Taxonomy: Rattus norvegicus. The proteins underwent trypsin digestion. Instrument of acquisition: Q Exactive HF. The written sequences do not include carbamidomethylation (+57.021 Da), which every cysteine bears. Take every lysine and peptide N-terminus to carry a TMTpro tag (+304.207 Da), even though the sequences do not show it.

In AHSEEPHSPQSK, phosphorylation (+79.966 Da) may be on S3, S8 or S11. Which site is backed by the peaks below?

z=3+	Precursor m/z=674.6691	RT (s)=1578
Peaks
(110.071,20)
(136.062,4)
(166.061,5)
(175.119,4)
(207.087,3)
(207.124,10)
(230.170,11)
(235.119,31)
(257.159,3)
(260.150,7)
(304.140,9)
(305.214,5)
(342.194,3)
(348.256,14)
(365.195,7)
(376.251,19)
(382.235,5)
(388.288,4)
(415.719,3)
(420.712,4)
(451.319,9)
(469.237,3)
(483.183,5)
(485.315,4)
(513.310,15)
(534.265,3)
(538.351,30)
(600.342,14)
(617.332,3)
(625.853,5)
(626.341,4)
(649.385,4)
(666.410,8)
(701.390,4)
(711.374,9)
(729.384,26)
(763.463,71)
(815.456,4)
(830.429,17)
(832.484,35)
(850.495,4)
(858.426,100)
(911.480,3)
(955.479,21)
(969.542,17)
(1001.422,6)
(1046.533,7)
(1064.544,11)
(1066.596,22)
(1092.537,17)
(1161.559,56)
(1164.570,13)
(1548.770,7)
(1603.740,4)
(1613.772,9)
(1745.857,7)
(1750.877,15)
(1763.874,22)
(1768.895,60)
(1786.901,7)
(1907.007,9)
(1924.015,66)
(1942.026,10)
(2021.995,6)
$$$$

S8 fits y2 at 538.351, y3 at 666.410 and y4 at 763.463; the alternative, S11, fails to. Ion(s) b4 at 729.384, b5 at 858.426 and b6 at 955.479: match for S8, no match for S3. S8 bears the modification, and the peptide is AHSEEPHS[Phospho]PQSK.

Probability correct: 99%
Assignments:
mz,ion
110.07,Imm-H
207.12,internal-PH-28
235.12,internal-PH
257.16,b2(2+)
305.21,whole tag
348.26,a1
365.20,b4(2+)
376.25,b1
382.24,y4(2+)
420.71,b5-18(2+)
451.32,y1
469.24,b6-18(2+)
483.18,internal-HSEE
485.32,a2
513.31,b2
534.27,y6(2+)
538.35,y2
600.34,b3
649.39,y3-17
666.41,y3
701.39,a4
711.37,b4-18
729.38,b4
763.46,y4
830.43,a5
832.48,y5-98
858.43,b5
955.48,b6
969.54,y6-98
1064.54,a7
1066.60,y7-98
1092.54,b7
1161.56,b8-98
1164.57,y7
1548.77,y11-98
2022.00,prec